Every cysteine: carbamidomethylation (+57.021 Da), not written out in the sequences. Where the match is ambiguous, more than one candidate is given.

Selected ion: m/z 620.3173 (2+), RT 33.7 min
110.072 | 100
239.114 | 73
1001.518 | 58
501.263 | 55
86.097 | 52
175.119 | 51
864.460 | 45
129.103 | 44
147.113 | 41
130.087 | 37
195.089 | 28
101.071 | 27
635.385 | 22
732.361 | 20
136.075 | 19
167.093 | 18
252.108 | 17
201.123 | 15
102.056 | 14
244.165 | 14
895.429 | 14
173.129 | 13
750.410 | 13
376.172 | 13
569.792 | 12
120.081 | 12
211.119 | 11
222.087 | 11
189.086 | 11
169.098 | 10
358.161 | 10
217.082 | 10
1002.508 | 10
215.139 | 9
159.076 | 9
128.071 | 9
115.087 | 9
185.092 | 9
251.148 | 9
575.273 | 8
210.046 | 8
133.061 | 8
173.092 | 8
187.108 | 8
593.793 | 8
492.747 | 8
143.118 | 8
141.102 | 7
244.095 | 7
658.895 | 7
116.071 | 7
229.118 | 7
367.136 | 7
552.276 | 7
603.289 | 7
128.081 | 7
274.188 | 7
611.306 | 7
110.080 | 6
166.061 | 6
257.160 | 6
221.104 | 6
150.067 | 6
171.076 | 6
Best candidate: THHNDTFLVR (firm)
Molecular formula: C54H82N18O16; Calculated monoisotopic mass: 1238.6156 Da; Share of listed intensity explained: 53%; Cleavages seen: 7 of 9; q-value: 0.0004; From protein: Probable GMP synthase [glutamine-hydrolyzing] (gmps-1, Q09580); Position in protein: 416-425; Organism: Caenorhabditis elegans; Order taken from the database: T6-L8
Ions assigned:
86.097,immonium L/I
110.072,immonium H
120.081,immonium F
175.119,y1
189.086,internal-DT-CO
211.119,a2
217.082,internal-DT
221.104,b2-H2O
239.114,b2
252.108,internal-HN
257.160,y2-NH3
274.188,y2
358.161,b3-H2O
367.136,internal-HND
376.172,b3
492.747,y8-NH3^2+
501.263,y8^2+
569.792,y9^2+
611.306,precursor-H2O^2+
635.385,y5
750.410,y6
864.460,y7
1001.518,y8

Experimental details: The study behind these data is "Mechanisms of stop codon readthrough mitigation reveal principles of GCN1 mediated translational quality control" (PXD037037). The study's record names Caenorhabditis elegans and Homo sapiens. The proteins had been digested by trypsin. The instrument in this experiment was Q Exactive HF; ions were fragmented by HCD.